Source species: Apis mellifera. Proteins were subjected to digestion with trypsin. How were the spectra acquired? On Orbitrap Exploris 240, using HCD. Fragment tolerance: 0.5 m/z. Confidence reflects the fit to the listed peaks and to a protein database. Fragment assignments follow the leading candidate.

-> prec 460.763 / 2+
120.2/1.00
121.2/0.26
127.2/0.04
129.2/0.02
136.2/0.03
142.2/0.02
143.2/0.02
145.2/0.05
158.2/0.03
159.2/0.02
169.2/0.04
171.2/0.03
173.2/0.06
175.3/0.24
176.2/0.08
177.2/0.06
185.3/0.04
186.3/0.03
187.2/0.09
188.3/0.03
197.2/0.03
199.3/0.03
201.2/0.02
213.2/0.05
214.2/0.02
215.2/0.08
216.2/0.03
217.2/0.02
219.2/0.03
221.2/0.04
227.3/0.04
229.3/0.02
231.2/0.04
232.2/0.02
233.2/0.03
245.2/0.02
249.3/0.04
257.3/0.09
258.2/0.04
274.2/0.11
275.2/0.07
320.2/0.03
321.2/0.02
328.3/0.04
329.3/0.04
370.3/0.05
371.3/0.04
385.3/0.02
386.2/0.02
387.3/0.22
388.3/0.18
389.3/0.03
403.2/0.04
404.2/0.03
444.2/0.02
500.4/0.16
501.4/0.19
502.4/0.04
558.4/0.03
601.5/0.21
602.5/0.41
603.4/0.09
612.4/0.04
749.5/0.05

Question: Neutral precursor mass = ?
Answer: The value is 919.511 Da, the product of (m/z − 1.00728) and 2.

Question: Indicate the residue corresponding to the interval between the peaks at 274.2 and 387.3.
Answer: The interval measures 113.1 and matches leucine or isoleucine (L/I), residue mass 113.1.

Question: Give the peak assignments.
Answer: y1 = 175.3, y2 = 274.2, y3 = 387.3, y4 = 500.4, y5 = 601.5, b2 = 173.2, b3 = 320.2, y1-17 = 158.2, y2-17 = 257.3, y3-17 = 370.3, b4-18 = 403.2, a2 = 145.2, F immonium = 120.2

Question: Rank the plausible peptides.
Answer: DGFTILVR
Probability: 99%
Not ruled out: none in contention

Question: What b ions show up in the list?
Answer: b2 and b3.

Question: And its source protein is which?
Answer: Chitinase-like protein EN03 isoform X1 (LOC413324, A0A7M7IRR6), residues 199 to 206.

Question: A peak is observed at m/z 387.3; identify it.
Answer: The ion observed at m/z 387.3 is y3. It represents the last 3 residues (LVR), charge 1+.

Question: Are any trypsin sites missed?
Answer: None present.